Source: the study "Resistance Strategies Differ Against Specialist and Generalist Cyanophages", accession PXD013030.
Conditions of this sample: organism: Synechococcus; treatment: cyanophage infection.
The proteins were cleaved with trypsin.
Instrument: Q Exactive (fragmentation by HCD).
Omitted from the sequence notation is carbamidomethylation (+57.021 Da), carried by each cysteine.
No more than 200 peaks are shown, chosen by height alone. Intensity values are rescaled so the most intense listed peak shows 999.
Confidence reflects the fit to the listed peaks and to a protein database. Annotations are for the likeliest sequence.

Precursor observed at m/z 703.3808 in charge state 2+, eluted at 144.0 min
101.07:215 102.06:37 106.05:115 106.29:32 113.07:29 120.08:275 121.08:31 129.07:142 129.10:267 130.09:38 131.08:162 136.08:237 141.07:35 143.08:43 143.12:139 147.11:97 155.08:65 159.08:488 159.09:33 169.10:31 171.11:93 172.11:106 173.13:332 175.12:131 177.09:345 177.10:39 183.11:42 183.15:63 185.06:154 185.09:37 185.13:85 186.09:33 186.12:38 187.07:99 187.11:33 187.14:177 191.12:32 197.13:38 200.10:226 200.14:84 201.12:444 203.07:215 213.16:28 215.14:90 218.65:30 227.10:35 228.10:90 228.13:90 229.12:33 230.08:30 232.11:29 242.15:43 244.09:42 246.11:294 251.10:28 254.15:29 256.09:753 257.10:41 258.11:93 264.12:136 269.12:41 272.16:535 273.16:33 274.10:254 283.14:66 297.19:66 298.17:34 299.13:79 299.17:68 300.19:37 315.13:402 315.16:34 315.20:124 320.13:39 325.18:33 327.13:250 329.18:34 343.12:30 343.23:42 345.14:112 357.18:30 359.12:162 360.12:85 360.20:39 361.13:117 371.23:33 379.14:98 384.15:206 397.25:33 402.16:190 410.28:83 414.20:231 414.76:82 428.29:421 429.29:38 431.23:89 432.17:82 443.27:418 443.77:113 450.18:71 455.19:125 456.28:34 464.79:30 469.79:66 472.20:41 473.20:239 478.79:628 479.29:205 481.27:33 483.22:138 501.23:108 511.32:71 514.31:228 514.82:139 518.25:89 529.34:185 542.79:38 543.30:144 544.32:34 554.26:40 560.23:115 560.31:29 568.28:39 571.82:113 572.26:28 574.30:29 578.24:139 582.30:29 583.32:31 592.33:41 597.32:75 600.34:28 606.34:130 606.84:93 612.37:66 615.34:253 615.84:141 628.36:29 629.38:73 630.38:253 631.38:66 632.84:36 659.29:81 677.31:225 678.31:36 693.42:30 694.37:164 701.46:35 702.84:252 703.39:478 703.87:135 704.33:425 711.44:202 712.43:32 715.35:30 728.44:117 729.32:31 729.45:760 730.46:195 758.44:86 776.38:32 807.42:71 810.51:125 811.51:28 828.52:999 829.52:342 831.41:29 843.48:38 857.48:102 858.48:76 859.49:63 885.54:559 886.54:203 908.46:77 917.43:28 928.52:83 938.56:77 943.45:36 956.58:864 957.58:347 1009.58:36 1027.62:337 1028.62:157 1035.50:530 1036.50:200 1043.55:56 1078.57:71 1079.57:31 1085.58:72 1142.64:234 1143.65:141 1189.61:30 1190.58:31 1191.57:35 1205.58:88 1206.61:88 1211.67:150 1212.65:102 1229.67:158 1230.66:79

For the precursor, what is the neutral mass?
Neutral mass = 2 × (m/z − 1.00728) = 1404.747 Da.

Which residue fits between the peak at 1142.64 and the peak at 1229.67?
The separation is 87.03, consistent with serine (S) at residue mass 87.03.

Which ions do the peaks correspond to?
101.07 internal GA-CO, 106.05 y1, 129.07 internal GA, 143.08 internal AA, 159.08 y2-H2O, 169.10 internal SV-H2O, 173.13 internal TV-CO, 177.09 y2, 183.11 internal TV-H2O, 185.06 internal DS-H2O, 187.07 internal AD, 187.11 internal SV, 187.14 internal IT-CO, 197.13 internal IT-H2O, 200.10 internal GAA, 201.12 internal TV, 203.07 internal DS, 213.16 internal VI, 215.14 internal IT, 228.13 internal VGA, 246.11 y3-H2O, 256.09 internal ADS-H2O, 257.10 internal ADS-H2O isotope, 258.11 internal AAD, 264.12 y3, 274.10 internal ADS, 297.19 b3-H2O, 298.17 b3-NH3, 299.17 internal VGAA, 300.19 internal SVI, 315.13 internal GAAD, 315.20 b3, 345.14 internal AADS, 361.13 y4-H2O, 379.14 y4, 410.28 b4-H2O, 414.76 b8++, 428.29 b4, 432.17 y5-H2O, 443.27 b9++, 443.77 b9++ isotope, 450.18 y5, 469.79 b10-H2O++, 478.79 b10++, 479.29 b10++ isotope, 511.32 b5-H2O, 514.31 b11++, 514.82 b11++ isotope, 529.34 b5, 560.23 y7-H2O, 571.82 b12++, 578.24 y7, 606.34 b13-H2O++, 606.84 b13-H2O++ isotope, 612.37 b6-H2O, 615.34 b13++, 615.84 b13++ isotope, 630.38 b6, 631.38 b6 isotope, 659.29 y8-H2O, 677.31 y8, 678.31 y8 isotope, 694.37 parent-H2O++, 701.46 a7, 711.44 b7-H2O, 712.43 b7-NH3, 729.45 b7, 730.46 b7 isotope, 776.38 y9, 810.51 b8-H2O, 811.51 b8-H2O isotope, 828.52 b8, 829.52 b8 isotope, 885.54 b9, 886.54 b9 isotope, 938.56 b10-H2O, 956.58 b10, 957.58 b10 isotope, 1027.62 b11, 1028.62 b11 isotope, 1142.64 b12, 1143.65 b12 isotope, 1211.67 b13-H2O, 1212.65 b13-NH3, 1229.67 b13

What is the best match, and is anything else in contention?
KSVITTVVGAADSAS, confident

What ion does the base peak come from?
That's b8 at m/z 828.52, in other words the first 8 residues (KSVITTVV), charge 1+.

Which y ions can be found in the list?
y1, y2, y3, y4, y5, y7, y8 and y9.

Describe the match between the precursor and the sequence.
Using the theoretical m/z of 703.3803, one obtains an error of +0.7 ppm.